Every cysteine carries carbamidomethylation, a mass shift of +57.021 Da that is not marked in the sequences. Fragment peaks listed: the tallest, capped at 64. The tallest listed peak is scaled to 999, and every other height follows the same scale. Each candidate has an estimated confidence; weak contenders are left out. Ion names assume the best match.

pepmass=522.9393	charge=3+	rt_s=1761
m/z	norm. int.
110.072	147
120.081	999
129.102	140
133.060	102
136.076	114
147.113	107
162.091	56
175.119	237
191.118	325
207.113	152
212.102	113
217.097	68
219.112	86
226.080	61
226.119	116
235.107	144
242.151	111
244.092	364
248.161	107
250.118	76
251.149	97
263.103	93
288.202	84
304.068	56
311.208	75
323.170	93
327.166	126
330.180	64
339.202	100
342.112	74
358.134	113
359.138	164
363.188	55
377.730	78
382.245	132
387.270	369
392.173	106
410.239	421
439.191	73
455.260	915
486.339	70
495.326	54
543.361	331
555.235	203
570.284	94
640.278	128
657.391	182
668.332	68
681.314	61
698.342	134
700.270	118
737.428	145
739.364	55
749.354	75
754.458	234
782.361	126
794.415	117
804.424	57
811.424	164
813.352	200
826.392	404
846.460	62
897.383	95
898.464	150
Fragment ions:
Imm-H 110.072
y1 175.119
y2 288.202
y7 2+ 377.730
y3 387.270
HSVD internal 439.191
y4 486.339
y5 543.361
y7-NH3 737.428
b7-CH4SO 749.354
y7 754.458
b7 813.352
Potential peptides:
1. INM[+15.9949]HSVDPNGVVLR	confident
Mods: oxidation on M3
Formula: C66H111N21O21S
Bonds covered: 6 of 13
Source protein: Ubiquitin conjugating enzyme E2, putative (TGME49_310040, S8GCV6)
Taxon: Toxoplasma gondii
Order taken from the database: I1-D7, P8-N9
Further peaks fit a co-eluting peptide: FSLQDPPNK, 2+, precursor 523.27. Ions: y1 147.113, b2 235.107, y4 455.260, y5 570.284, y6 698.342, y7 811.424, y8 898.464

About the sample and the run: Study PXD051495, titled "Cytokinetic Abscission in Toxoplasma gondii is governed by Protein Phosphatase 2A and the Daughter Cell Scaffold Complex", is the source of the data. The material is from Toxoplasma gondii. Digestion: trypsin. Source instrument: Q Exactive HF.